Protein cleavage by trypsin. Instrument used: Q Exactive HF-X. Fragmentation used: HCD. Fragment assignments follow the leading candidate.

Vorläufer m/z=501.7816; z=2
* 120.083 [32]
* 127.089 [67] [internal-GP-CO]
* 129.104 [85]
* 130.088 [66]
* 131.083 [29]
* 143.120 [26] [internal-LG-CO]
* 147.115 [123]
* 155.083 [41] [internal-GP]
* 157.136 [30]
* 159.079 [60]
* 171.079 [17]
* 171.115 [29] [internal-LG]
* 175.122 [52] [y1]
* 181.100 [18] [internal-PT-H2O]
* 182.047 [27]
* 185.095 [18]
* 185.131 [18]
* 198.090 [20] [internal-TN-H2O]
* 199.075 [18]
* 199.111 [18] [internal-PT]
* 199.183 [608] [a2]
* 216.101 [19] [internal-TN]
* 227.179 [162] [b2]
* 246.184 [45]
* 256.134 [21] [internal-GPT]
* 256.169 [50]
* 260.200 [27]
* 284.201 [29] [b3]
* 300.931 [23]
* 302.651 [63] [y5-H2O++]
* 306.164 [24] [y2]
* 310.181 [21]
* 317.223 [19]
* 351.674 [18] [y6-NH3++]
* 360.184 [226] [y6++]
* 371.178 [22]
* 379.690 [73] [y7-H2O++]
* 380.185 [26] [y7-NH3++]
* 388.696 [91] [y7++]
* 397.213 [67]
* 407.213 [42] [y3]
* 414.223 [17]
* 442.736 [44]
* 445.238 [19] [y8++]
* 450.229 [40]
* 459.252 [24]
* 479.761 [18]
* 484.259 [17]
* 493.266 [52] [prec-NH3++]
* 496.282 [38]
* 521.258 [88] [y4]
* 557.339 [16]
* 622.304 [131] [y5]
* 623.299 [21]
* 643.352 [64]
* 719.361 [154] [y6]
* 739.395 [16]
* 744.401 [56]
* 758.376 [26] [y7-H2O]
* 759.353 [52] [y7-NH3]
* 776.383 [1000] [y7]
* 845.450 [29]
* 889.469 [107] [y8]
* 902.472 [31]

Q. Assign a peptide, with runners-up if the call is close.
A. LLGPTNTMR (0.99)
Probably mixed in: TGTTFVSYK (2+, m/z 502.26): y1 = 147.115 | b2 = 159.079 | y2 = 310.181 | y3 = 397.213 | y4 = 496.282 | y5 = 643.352 | y6 = 744.401 | y7 = 845.450 | y8 = 902.472